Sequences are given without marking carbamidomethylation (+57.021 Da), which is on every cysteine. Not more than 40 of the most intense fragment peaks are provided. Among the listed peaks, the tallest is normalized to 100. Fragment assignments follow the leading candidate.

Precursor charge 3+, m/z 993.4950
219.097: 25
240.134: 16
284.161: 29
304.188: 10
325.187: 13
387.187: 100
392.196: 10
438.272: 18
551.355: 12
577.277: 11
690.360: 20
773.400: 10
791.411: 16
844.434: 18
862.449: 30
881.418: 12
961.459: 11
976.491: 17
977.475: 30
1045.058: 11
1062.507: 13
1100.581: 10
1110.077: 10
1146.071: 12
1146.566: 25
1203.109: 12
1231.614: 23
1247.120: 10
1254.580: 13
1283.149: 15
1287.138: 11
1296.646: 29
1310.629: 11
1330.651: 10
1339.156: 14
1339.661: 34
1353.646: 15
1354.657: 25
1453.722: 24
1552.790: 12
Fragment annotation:
387.187 → y4
1339.661 → y25^2+ isotope
1296.646 → b24^2+
284.161 → b3-H2O
219.097 → y2
1231.614 → y23^2+
240.134 → internal PAA
1339.156 → y25^2+
325.187 → internal GVPA
1045.058 → y20^2+
1287.138 → y24-NH3^2+
1100.581 → y21-H2O^2+
1247.120 → b23^2+
1330.651 → y25-NH3^2+
Shortlist: {"TSLSQDEESQLQAVLDRHGLLDGVPAAE": 0.60}

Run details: Source organism: Synechocystis sp. PCC 6803 substr. GT-I. Sample conditions: strain: PCC 6803 substrain GT-I; material: cells; medium: BG-11; setting: turbidostat photobioreactor, artificial day-night light regime, 7% CO2. The protease used was trypsin. Acquired on Q Exactive HF with HCD.